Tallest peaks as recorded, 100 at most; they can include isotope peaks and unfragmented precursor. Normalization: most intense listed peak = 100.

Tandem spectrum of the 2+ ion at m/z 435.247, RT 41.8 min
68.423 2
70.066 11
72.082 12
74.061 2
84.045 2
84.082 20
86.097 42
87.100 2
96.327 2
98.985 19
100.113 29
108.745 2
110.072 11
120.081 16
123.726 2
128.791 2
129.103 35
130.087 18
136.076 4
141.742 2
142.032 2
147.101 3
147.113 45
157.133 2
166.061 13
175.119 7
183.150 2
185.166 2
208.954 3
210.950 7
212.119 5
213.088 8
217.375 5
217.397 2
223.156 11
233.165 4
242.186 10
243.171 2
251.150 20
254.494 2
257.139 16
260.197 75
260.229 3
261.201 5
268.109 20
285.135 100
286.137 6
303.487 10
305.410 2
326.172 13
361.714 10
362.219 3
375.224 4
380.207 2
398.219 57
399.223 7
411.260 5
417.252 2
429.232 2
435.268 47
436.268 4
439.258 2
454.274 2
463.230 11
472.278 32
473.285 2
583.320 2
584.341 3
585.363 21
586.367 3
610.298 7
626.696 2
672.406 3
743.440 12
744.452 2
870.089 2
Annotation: {"147.113": "y1 +K", "260.197": "y2 +L", "375.224": "y3 +D", "472.278": "y4 +P", "585.363": "y5 +I", "361.714": "y6^2 +H", "285.135": "b2 +FH", "398.219": "b3 +I", "610.298": "b5 +PD", "129.103": "y1-H2O", "130.087": "y1-NH3", "242.186": "y2-H2O", "243.171": "y2-NH3", "380.207": "b3-H2O", "257.139": "a2", "213.088": "PD internal", "223.156": "HI-CO internal", "251.150": "HI internal", "326.172": "IPD internal", "439.258": "IPDL internal", "463.230": "HIPD internal", "70.066": "P immonium", "84.082": "K-NH3 immonium", "86.097": "L/I immonium", "110.072": "H immonium", "120.081": "F immonium", "87.100": "L/I immonium+i", "261.201": "y2+i", "286.137": "b2+i", "362.219": "y6^2+i", "399.223": "b3+i", "473.285": "y4+i", "586.367": "y5+i"}
Putative peptide: FHIPDLK
P(correct): 0.99
Modified residues: none | Formula: C42H64N10O10 | Calculated mass: 868.4807 Da | Bonds covered: 6 of 6 | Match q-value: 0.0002 | Taxon: Drosophila melanogaster | Observed mass: 868.479 Da | Residues the ladder does not order: none

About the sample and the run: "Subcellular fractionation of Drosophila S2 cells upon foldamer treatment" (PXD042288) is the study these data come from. Organism(s): Drosophila melanogaster. Sample conditions: material: cultured cells; medium: Schneider's Drosophila medium; time: 48 h. Enzymatic digestion was performed using trypsin. Tandem mass spectra were obtained on Q Exactive HF by means of HCD fragmentation.